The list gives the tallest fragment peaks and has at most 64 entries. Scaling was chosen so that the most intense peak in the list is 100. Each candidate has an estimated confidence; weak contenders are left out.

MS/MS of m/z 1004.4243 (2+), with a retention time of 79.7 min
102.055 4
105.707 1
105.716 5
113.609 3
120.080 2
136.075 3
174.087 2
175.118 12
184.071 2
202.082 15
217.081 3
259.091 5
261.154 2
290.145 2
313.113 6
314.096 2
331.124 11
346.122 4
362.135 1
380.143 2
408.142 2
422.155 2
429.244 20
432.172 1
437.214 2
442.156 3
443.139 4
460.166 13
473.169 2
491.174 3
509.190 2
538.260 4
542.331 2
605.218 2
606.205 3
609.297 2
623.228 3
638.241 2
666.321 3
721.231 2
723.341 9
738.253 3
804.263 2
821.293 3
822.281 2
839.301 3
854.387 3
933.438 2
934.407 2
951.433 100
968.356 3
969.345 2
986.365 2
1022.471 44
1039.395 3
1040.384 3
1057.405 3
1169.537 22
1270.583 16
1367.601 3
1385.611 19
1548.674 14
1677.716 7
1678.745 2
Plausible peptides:
1) NSEEYDTFAPMGGATFDR - 99%
Modified residues: none | Calculated mass: 2006.8316 Da | Mass error: +1.2 ppm | Share of listed intensity explained: 90% | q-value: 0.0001 | Precursor neutral mass: 2006.834 Da | Residues the ladder does not order: N1-S2
Ions assigned:
ion	m/z
y1+	175.118
y2+	290.145
y3+	437.214
y4+	538.260
y5+	609.297
y6+	666.321
y7+	723.341
y8+	854.387
y9+	951.433
y10+	1022.471
y11+	1169.537
y12+	1270.583
y13+	1385.611
y14+	1548.674
y15+	1677.716
b2+	202.082
b3+	331.124
b4+	460.166
b5+	623.228
b6+	738.253
b7+	839.301
b8+	986.365
b9+	1057.405
y9-NH3+	934.407
y13-H2O+	1367.601
b2-H2O+	184.071
b3-H2O+	313.113
b3-NH3+	314.096
b4-H2O+	442.156
b4-NH3+	443.139
b5-H2O+	605.218
b5-NH3+	606.205
b6-NH3+	721.231
b7-H2O+	821.293
b7-NH3+	822.281
b8-H2O+	968.356
b8-NH3+	969.345
b9-H2O+	1039.395
b9-NH3+	1040.384
a2+	174.087
a4+	432.172
internal-SE	217.081
internal-EE	259.091
internal-SEE	346.122
internal-YDT-H2O	362.135
internal-YDT	380.143
internal-EYD	408.142
internal-EEY	422.155
internal-SEEY	509.190
imm. E	102.055
imm. F	120.080
imm. Y	136.075

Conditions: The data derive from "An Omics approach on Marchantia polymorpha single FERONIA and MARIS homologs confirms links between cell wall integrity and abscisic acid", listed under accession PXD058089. The sample was taken from Marchantia polymorpha. Recorded for this sample: run type: fraction series; material: thallus with rhizoids; pooled conditions: Tak-1, Tak-2, Mpfer-1, Mpmri-1; extract: strong cation exchange fractionation; fraction: SCX fraction 5. The digest was prepared with trypsin. How were the spectra acquired? On Q Exactive Plus, using HCD.